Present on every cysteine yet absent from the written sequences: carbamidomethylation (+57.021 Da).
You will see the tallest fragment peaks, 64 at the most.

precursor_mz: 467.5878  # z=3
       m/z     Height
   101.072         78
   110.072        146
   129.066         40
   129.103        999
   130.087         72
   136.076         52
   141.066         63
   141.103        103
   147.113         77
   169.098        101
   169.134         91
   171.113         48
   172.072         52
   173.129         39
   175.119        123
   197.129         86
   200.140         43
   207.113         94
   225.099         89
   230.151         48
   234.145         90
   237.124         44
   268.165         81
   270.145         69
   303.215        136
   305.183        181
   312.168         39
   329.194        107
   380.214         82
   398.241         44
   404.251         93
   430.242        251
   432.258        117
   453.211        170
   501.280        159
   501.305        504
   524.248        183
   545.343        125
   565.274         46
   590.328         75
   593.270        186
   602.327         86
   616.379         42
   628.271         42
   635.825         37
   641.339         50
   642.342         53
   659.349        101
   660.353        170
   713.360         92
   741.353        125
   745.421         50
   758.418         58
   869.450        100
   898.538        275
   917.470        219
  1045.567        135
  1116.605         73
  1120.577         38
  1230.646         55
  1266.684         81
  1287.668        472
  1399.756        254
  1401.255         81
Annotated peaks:
m/z 171.113: b2+
m/z 175.119: y1+
m/z 303.215: y2+
m/z 432.258: y3+
m/z 545.343: y4+
m/z 616.379: y5+
m/z 635.825: y12-NH3++
m/z 745.421: y6+
m/z 917.470: y8+
m/z 1045.567: y9+
m/z 1116.605: y10+
m/z 1230.646: y11+
m/z 1287.668: y12+
Call: IGNAKGDEALEKR (confidence 99%)
PTMs: none | Theoretical neutral mass: 1399.7419 Da | Mass error: -0.3 ppm | Matched intensity: 21% | Backbone bonds with an ion: 11 of 12 | From protein: Phosphoserine aminotransferase (Psat1, Q99K85) | Precursor neutral mass: 1399.742 Da | Order taken from the database: G6-D7

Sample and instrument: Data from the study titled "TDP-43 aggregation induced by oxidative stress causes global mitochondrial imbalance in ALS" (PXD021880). Species: Mus musculus. Peptides were generated by digestion with trypsin. Data acquired on Q Exactive HF. The software merged each recognised isotope cluster into one peak at charge 1.